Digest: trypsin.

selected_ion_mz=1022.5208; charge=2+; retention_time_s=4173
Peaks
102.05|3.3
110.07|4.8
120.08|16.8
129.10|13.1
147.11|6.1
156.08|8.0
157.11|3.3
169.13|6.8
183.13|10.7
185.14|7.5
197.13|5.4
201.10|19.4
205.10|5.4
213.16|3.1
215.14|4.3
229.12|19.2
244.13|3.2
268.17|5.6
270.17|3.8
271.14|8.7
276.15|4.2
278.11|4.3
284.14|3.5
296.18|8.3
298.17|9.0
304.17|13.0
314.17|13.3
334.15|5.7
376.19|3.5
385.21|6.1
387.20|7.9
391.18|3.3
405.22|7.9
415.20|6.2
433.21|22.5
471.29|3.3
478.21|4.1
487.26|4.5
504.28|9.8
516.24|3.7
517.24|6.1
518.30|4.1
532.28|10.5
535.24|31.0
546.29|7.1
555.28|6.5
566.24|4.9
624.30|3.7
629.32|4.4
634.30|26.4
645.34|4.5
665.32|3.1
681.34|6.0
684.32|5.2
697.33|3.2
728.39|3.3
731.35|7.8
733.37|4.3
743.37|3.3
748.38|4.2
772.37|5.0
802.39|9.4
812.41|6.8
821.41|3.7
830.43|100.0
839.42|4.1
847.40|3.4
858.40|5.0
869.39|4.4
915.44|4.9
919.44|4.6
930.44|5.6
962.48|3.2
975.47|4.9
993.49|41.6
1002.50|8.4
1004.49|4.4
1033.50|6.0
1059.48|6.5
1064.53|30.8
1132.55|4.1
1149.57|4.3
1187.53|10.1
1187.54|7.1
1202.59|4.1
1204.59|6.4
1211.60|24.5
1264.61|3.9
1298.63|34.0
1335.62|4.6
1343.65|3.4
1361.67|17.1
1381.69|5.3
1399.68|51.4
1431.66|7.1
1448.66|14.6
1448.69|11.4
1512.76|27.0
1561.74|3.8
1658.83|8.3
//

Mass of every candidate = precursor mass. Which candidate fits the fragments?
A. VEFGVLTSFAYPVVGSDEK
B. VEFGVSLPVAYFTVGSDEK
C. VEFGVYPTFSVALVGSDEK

The peptide is VEFGVLTSFAYPVVGSDEK (A). Tally of matched b and y ions: 17 for A, 10 for B and 10 for C.

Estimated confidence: 99%
Labelled peaks: 102.05 -> immonium E, 120.08 -> immonium F, 129.10 -> y1-H2O, 197.13 -> internal PV, 205.10 -> internal FG, 213.16 -> internal VL, 215.14 -> internal LT, 229.12 -> b2, 244.13 -> internal VGS, 276.15 -> y2, 304.17 -> internal FGV, 376.19 -> b3, 391.18 -> y3, 405.22 -> a4, 415.20 -> b4-H2O, 433.21 -> b4, 478.21 -> y4, 504.28 -> a5, 532.28 -> b5, 535.24 -> y5, 555.28 -> internal PVVGSD, 634.30 -> y6, 728.39 -> b7-H2O, 733.37 -> y7, 812.41 -> y8-H2O, 830.43 -> y8, 975.47 -> y9-H2O, 993.49 -> y9, 1064.53 -> y10, 1211.60 -> y11, 1298.63 -> y12, 1399.68 -> y13, 1512.76 -> y14